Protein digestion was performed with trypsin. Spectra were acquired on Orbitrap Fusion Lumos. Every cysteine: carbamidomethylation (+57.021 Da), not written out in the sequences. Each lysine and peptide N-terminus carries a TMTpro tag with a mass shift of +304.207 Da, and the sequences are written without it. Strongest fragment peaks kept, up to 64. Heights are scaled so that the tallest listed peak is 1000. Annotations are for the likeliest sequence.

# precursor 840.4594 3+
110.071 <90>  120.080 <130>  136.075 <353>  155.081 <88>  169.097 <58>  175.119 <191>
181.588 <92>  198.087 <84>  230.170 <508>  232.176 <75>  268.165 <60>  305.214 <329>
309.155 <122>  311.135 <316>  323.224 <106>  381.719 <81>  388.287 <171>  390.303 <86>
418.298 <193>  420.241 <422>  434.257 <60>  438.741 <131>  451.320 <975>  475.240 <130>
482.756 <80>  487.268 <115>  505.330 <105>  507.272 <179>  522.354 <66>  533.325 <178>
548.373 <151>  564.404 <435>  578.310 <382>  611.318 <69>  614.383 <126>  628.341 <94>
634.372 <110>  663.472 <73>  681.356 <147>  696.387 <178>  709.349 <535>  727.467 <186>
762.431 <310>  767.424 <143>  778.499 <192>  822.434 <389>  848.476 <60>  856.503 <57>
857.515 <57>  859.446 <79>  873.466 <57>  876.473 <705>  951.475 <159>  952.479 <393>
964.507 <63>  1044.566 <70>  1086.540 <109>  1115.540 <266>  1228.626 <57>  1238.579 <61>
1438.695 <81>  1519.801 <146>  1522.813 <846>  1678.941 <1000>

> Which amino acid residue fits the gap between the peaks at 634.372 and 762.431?
Spacing 128.059 -> glutamine (Q), residue mass 128.059.

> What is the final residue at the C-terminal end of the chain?
K = lysine.

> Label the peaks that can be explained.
{"451.320": "y1 +K", "564.404": "y2 +L", "663.472": "y3 +V", "778.499": "y4 +D", "418.298": "b1 +L", "505.330": "b2 +S", "634.372": "b3 +E", "762.431": "b4 +Q", "876.473": "b5 +N", "1044.566": "b7 +PA", "859.446": "b5-NH3", "390.303": "a1", "848.476": "a5", "136.075": "imm Y", "305.214": "cleaved tag"}

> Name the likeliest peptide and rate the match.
{"LSEQNPAASYYNVDVLK": "99%"}